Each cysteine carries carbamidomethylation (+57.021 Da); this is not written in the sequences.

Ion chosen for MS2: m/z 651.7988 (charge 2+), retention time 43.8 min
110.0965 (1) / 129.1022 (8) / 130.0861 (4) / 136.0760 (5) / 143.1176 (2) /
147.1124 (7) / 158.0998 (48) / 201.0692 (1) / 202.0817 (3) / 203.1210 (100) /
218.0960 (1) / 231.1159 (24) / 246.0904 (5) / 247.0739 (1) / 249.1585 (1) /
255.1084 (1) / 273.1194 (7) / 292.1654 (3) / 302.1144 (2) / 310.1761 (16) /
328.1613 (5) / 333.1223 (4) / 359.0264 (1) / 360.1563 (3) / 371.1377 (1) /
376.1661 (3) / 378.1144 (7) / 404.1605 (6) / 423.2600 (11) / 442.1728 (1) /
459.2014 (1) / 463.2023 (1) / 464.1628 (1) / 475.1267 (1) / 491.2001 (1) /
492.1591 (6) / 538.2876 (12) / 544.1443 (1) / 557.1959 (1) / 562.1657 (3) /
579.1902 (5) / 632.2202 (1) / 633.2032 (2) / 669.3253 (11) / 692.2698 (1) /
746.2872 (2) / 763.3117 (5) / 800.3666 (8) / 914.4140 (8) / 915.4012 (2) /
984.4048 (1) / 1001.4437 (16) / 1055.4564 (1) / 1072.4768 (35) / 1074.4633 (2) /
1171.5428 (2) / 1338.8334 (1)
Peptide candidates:
1) MVASNMMDIYK, probability 0.99
Formula: C55H91N13O17S3
Theoretical neutral mass: 1301.5818 Da
Error: +1.0 ppm
Explained intensity: 77%
Neutral mass: 1301.583 Da
Peak identities:
m/z 147.1124: y1
m/z 310.1761: y2
m/z 423.2600: y3
m/z 538.2876: y4
m/z 669.3253: y5
m/z 800.3666: y6
m/z 914.4140: y7
m/z 1001.4437: y8
m/z 1072.4768: y9
m/z 1171.5428: y10
m/z 231.1159: b2
m/z 129.1022: y1-H2O
m/z 130.0861: y1-NH3
m/z 292.1654: y2-H2O
m/z 984.4048: y8-NH3
m/z 1055.4564: y9-NH3
m/z 203.1210: a2
m/z 202.0817: internal-SN
m/z 218.0960: internal-NM-CO
m/z 246.0904: internal-NM
m/z 247.0739: internal-MD
m/z 255.1084: internal-ASN-H2O
m/z 273.1194: internal-ASN
m/z 333.1223: internal-SNM
m/z 360.1563: internal-MDI
m/z 378.1144: internal-MMD
m/z 404.1605: internal-ASNM
m/z 464.1628: internal-SNMM
m/z 491.2001: internal-MMDI
m/z 492.1591: internal-NMMD
m/z 136.0760: Y immonium

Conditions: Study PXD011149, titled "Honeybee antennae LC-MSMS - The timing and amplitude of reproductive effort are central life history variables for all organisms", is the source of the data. organism=Apis mellifera. Digested with trypsin. Mass spectrometer used: Q Exactive.